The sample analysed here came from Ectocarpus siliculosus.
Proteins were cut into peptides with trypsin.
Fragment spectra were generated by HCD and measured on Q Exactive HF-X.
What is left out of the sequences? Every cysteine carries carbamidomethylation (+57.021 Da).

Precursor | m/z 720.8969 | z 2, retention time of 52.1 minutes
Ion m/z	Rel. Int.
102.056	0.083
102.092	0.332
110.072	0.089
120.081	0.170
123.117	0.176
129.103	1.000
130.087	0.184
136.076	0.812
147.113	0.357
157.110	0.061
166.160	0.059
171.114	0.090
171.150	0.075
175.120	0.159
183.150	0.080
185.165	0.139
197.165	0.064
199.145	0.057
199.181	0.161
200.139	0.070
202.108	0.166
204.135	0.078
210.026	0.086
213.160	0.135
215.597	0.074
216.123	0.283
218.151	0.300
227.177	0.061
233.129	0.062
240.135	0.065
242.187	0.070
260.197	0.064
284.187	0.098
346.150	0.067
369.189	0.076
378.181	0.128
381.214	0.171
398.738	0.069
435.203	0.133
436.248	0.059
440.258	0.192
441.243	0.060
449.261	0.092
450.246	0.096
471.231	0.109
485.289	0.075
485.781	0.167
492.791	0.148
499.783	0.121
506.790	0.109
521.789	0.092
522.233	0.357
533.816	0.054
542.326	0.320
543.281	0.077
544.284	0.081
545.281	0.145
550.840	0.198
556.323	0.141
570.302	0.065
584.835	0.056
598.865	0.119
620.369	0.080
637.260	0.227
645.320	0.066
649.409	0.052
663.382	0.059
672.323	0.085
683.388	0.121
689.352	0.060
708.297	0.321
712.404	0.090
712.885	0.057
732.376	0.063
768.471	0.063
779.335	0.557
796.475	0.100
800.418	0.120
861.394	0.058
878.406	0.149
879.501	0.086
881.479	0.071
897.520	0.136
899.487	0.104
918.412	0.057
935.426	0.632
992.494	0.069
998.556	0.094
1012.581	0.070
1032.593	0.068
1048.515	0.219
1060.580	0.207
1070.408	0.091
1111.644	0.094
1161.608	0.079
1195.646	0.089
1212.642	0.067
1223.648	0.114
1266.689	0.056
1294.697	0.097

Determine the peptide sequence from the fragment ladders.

The neutral mass is 1439.779 Da for the 2+ precursor at m/z 720.8969.

Beginning at water plus a proton (19.018), read the y ions from the C-terminus:
y1 147.113: +128.095 = K
y2 218.151: +71.038 = A
y3 381.214: +163.063 = Y
y4 544.284: +163.070 = Y
y5 645.320: +101.036 = T
From the last y ion to the whole peptide (MH+): 795.47 = an unread stretch

b ions, from the N-terminus, starting at a proton (1.007):
b? 471.231: +470.224 = an unread stretch
b? 570.302: +99.071 = V
b? 683.388: +113.086 = L/I
b? 796.475: +113.087 = L/I
b? 897.520: +101.045 = T
b? 1060.580: +163.060 = Y
b? 1223.648: +163.068 = Y
b? 1294.697: +71.049 = A
Step from the final b ion to the whole peptide (MH+ - H2O): 128.08 = K

From these steps alone: (470.224 Da)VLLTYYAK. Mass does not tell L from I, so L stands for either.

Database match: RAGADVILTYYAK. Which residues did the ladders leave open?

470.224: RAGAD, 470.224 by calculation
Its calculated mass is 1439.777 Da, and the precursor gives 1439.779.

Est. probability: 99%
Fragment assignments:
147.113 y1
218.151 y2
381.214 y3
544.284 y4
645.320 y5
436.248 y7++
485.781 y8++
471.231 b5
570.302 b6
683.388 b7
796.475 b8
398.738 b8++
897.520 b9
449.261 b9++
1060.580 b10
1223.648 b11
1294.697 b12
129.103 y1-H2O
130.087 y1-NH3
200.139 y2-H2O
1195.646 y11-H2O
1266.689 y12-H2O
879.501 b9-H2O
440.258 b9-H2O++
521.789 b10-H2O++
768.471 a8
136.076 Y immonium